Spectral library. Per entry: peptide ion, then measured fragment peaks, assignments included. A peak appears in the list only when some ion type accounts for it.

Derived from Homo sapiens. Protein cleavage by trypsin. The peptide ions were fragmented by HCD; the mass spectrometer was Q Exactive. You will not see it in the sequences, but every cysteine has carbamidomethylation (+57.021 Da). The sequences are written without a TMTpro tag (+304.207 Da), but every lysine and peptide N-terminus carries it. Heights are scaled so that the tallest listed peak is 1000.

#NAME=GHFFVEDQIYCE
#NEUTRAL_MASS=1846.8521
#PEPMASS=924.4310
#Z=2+
|ProductMz|Abund|assignment|
|:-:|:-:|:-:|
|101.071|148|Imm-Q|
|110.072|473|Imm-H|
|120.081|700|Imm-F|
|136.076|685|Imm-Y|
|201.123|59|internal VE-28|
|219.149|114|internal FV-28|
|229.118|109|internal VE|
|244.093|189|internal DQ|
|247.143|94|internal FV|
|290.080|216|y(2)-18|
|295.143|68|internal FF|
|296.106|69|internal YC-28|
|305.214|102|tag ion|
|308.091|488|y(2)|
|324.101|231|internal YC|
|344.144|72|internal VED|
|355.124|80|internal EDQ-18|
|357.176|68|internal DQI|
|362.236|187|b(1)|
|373.135|108|internal EDQ|
|471.300|246|a(2)|
|499.294|1000|b(2)|
|511.275|474|b(6)^2|
|568.788|860|b(7)^2|
|618.368|295|a(3)|
|632.817|333|b(8)^2|
|646.363|657|b(3)|
|765.436|218|a(4)|
|793.431|548|b(4)|
|864.506|85|a(5)|
|892.500|285|b(5)|
|1021.542|92|b(6)|
|1136.569|287|b(7)|
|1264.627|158|b(8)|
Confidence: 0.99

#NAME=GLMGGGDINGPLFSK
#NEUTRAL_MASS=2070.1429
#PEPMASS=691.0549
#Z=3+
|ProductMz|Abund|assignment|
|:-:|:-:|:-:|
|104.053|76|Imm-M|
|120.081|537|Imm-F|
|155.081|228|internal GP|
|172.072|82|internal NG|
|183.149|381|internal PL-28|
|211.144|195|internal PL|
|230.078|102|internal GGD|
|269.125|73|internal NGP|
|287.098|110|internal GGGD|
|305.214|273|tag ion|
|362.236|192|b(1)|
|447.325|88|a(2)|
|451.320|801|y(1)|
|475.320|356|b(2)|
|538.353|881|y(2)|
|606.362|389|b(3)|
|663.383|181|b(4)|
|685.420|554|y(3)|
|720.401|103|b(5)|
|777.427|99|b(6)|
|798.504|121|y(4)|
|892.452|1000|b(7)|
|895.558|92|y(5)|
|1005.532|88|b(8)|
|1119.582|130|b(9)|
|1176.596|95|b(10)|
Confidence: 0.99

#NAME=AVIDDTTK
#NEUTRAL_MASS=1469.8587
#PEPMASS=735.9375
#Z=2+
|ProductMz|Abund|assignment|
|:-:|:-:|:-:|
|305.214|580|tag ion|
|348.257|306|a(1)|
|376.251|1000|b(1)|
|447.325|145|a(2)|
|451.320|511|y(1)|
|475.320|675|b(2)|
|552.368|233|y(2)|
|560.411|48|a(3)|
|588.404|236|b(3)|
|653.415|334|y(3)|
|703.431|301|b(4)|
|768.443|238|y(4)|
|818.458|396|b(5)|
|883.469|221|y(5)|
|919.505|98|b(6)|
|996.553|133|y(6)|
|1020.557|48|b(7)|
|1095.621|83|y(7)|
Confidence: 0.99